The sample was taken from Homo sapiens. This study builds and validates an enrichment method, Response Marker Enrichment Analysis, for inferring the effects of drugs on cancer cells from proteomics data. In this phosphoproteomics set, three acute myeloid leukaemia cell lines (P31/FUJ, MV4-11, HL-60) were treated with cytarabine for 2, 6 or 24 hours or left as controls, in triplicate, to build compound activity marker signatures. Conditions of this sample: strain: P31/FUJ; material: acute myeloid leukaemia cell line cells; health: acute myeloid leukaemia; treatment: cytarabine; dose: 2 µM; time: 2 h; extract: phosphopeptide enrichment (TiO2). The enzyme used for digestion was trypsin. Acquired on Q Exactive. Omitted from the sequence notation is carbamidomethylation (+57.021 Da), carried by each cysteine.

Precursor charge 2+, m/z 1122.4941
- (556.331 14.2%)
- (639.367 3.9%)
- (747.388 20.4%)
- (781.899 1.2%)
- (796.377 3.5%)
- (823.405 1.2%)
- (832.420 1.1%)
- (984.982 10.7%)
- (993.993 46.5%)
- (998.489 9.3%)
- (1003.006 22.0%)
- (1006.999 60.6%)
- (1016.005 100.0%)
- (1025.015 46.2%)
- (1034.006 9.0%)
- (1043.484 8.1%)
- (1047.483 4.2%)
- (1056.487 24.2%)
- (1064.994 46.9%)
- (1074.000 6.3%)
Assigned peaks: none
Assignment: no reliable match
Precursor neutral mass: 2242.974 Da